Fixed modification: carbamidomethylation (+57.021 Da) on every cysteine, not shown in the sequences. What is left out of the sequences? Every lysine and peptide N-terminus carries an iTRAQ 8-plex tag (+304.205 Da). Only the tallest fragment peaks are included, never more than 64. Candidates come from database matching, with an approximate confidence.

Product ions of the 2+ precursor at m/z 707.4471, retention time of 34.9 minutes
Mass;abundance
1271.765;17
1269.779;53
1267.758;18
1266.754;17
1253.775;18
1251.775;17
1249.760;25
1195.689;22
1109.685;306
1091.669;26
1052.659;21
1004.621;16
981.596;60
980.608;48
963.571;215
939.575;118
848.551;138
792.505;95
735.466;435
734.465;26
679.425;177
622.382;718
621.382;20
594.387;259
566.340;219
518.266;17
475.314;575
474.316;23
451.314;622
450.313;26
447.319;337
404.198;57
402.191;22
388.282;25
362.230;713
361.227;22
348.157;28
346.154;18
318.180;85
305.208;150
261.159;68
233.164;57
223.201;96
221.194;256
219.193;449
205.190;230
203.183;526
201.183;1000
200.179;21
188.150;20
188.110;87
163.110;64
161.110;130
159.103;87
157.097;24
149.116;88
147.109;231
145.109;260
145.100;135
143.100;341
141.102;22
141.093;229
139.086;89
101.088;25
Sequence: GLFIIDK 0.99
PTMs: only the fixed ones
Chemical formula: C53[13C]14H112N14[15N]2O16
Monoisotopic mass: 1412.8853 Da
Precursor error: -4.0 ppm
Matched intensity: 48%
Bond coverage: 6 of 6
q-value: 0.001
Protein's organism: Microcystis aeruginosa
Matched peaks: 451.314 (y1) | 566.340 (y2) | 679.425 (y3) | 792.505 (y4) | 939.575 (y5) | 1052.659 (y6) | 362.230 (b1) | 475.314 (b2) | 622.382 (b3) | 735.466 (b4) | 848.551 (b5) | 963.571 (b6) | 447.319 (a2) | 594.387 (a3) | 233.164 (internal-LF-CO) | 261.159 (internal-LF) | 305.208 (whole tag)

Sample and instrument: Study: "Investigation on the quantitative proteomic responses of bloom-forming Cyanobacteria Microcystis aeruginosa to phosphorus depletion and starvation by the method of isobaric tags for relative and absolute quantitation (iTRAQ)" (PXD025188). Biological source: Microcystis aeruginosa. Sample conditions: strain: FACHB-905; material: cells; medium: BG-11 with varied phosphorus; time: 7 days; mixed conditions: phosphorus 5.4 mg/L (2 replicates), 0.054 mg/L (3 replicates), 0 mg/L (3 replicates); fraction: SCX fraction 7. The protease used was trypsin. Acquisition details: instrument Q Exactive HF, fragmentation HCD.